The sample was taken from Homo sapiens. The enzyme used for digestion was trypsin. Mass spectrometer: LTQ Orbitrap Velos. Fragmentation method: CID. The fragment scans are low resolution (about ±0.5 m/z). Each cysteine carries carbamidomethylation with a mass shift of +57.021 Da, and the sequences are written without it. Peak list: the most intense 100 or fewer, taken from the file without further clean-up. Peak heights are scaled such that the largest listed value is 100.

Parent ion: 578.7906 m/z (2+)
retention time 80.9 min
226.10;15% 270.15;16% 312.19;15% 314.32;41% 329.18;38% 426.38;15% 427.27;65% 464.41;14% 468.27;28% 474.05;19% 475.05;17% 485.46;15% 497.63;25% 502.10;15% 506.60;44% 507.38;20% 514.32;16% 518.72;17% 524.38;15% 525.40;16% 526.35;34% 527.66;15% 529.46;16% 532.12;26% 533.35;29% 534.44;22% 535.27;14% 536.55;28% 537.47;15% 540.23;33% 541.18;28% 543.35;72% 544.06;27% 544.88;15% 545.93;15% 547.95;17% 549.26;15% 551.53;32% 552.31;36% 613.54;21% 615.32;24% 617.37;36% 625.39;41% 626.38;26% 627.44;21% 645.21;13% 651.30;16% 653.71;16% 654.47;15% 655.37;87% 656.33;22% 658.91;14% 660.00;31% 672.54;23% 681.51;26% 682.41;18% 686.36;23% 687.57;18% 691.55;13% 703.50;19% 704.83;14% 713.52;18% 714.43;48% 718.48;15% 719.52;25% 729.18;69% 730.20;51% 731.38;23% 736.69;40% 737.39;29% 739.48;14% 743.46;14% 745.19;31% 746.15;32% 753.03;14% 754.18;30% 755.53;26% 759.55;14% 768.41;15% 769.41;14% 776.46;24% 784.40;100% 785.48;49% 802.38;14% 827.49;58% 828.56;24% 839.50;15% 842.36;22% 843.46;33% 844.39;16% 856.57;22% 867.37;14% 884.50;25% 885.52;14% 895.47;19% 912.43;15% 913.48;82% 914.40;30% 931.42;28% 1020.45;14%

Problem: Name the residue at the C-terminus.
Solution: Arginine (R).

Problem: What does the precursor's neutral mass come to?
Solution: The m/z less the proton mass (1.00728), all multiplied by 2, is 1155.567 Da.

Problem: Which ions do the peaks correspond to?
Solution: 226.10 (b(3)-H2O), 314.32 (y(2)), 427.27 (y(3)), 540.23 (y(4)), 617.37 (b(6)), 655.37 (y(5)), 656.33 (y(5) isotope), 784.40 (y(6)), 785.48 (y(6) isotope), 843.46 (b(8)), 844.39 (b(8) isotope), 895.47 (y(7)-H2O), 913.48 (y(7)), 914.40 (y(7) isotope)

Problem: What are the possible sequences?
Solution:
- GSVEEDILER[+10.0083] [secure, 99%]